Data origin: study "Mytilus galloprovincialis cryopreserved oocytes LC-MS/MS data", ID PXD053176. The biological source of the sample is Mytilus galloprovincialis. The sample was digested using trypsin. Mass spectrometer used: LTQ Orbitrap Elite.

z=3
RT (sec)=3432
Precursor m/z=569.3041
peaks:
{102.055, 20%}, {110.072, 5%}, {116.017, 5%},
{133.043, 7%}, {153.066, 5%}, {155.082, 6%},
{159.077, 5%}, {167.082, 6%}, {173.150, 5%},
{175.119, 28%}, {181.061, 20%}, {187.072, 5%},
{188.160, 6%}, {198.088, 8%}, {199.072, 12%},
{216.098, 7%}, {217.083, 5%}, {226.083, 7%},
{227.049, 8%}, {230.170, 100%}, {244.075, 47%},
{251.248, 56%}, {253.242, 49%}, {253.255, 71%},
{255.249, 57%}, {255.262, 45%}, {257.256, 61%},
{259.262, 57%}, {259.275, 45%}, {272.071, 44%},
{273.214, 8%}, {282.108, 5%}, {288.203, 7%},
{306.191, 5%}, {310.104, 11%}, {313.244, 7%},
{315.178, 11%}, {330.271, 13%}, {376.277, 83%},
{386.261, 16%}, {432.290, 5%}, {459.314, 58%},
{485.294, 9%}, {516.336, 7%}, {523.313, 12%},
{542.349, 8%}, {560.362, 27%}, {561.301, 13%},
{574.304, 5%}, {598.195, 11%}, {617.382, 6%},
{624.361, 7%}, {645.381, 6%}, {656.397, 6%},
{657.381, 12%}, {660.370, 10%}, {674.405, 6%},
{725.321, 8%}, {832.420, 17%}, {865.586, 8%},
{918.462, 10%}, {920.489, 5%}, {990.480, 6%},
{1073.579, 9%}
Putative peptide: TK(tmt)GEAGTGDVSEAVR
Match confidence: probable
PTMs: a TMT 6/10/11-plex tag on K2 | Chemical formula: C67[13C]4H121N20[15N]O27 | Theoretical neutral mass: 1704.8845 Da | Bond coverage: 8 of 14 | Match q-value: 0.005 | Protein match: pyridoxal 5'-phosphate synthase (glutamine hydrolyzing) (MGAL_10B058384, A0A8B6FKX5) | Location: 169-183 | Precursor neutral mass: 1704.890 Da | Stretches of unproven order: T1-K2, G6-T7, G8-D9, S11-V14
Ions assigned: E immonium = 102.055 | y(1)+ = 175.119 | intact tag = 230.170 | b(2)+ = 459.314 | b(3)+ = 516.336 | y(5)+ = 561.301 | a(4)+ = 617.382 | b(4)+ = 645.381 | y(6)+ = 660.370 | y(8)+ = 832.420 | y(10)+ = 990.480